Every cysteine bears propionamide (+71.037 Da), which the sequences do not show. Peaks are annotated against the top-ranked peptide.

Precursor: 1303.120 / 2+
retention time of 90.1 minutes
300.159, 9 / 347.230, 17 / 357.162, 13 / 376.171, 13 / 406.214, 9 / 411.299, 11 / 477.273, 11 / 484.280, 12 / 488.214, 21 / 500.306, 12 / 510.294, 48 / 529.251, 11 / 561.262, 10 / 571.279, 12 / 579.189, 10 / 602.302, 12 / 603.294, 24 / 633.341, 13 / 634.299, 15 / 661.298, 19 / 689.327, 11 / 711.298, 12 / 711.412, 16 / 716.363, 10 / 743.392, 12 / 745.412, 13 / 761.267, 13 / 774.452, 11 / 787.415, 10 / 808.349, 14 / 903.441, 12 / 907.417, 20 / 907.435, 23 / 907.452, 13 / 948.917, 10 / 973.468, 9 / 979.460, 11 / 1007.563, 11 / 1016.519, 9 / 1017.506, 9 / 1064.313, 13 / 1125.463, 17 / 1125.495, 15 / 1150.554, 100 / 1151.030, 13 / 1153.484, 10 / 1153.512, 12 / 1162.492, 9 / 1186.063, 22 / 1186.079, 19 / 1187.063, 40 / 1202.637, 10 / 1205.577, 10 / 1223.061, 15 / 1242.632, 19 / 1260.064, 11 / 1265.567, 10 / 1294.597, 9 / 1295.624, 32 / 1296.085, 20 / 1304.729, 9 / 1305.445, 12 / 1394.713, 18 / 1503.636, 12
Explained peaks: y3 at 347.23, int. IYSL at 477.27, y4 at 510.29, b7 at 661.30, b9 at 907.44, y21^2 at 1150.55, y22^2 at 1186.08
Rank 1: AYAPSGNFVACGGLDNICSIYSLK (80%)
Observed mass: 2604.225 Da

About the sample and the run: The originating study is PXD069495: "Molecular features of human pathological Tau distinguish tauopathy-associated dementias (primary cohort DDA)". Sampled organism(s): Homo sapiens. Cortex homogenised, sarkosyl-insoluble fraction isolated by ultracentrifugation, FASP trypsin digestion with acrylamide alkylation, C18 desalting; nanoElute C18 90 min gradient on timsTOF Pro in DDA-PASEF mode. Sample conditions: material: cerebral cortex; clinical group: Alzheimer disease; extract: sarkosyl-insoluble fraction. Digestion protease: trypsin. The peptides were measured on timsTOF Pro.